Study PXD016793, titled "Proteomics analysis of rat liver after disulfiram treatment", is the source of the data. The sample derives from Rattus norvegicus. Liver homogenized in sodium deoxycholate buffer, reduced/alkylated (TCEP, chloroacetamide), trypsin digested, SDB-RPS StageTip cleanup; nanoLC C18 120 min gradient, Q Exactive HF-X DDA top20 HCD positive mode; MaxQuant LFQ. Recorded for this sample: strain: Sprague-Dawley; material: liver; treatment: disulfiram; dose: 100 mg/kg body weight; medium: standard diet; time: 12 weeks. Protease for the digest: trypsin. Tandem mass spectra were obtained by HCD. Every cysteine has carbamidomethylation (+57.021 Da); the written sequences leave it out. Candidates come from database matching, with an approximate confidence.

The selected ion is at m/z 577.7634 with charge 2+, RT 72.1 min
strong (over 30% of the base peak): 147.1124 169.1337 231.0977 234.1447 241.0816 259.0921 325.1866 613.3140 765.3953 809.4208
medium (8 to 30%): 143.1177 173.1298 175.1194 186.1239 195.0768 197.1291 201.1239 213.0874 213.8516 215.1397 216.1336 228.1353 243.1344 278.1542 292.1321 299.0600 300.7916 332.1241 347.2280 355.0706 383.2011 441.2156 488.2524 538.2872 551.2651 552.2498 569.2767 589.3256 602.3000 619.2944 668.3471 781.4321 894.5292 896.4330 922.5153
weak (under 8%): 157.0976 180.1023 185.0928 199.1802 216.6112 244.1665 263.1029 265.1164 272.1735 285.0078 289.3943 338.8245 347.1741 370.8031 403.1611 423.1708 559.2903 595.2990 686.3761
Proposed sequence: EEMPVQYMK
Posterior probability: 0.99
PTMs: none; Elemental formula: C50H79N11O16S2; Calculated mass: 1153.5148 Da; Precursor mass error: -2.2 ppm; Intensity explained: 46%; Bond coverage: 7 of 8; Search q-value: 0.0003; Protein match: Beta-hexosaminidase subunit alpha (Hexa, Q641X3); Neutral mass: 1153.512 Da; Order not fixed by the main ion series: none
Fragment ions: 147.1124 y1 | 278.1542 y2 | 441.2156 y3 | 569.2767 y4 | 668.3471 y5 | 765.3953 y6 | 383.2011 y6^2 | 896.4330 y7 | 259.0921 b2 | 551.2651 y4-H2O | 552.2498 y4-NH3 | 241.0816 b2-H2O | 231.0977 a2 | 325.1866 int(PVQ) | 423.1708 int(QYM) | 488.2524 int(PVQY) | 619.2944 int(PVQYM)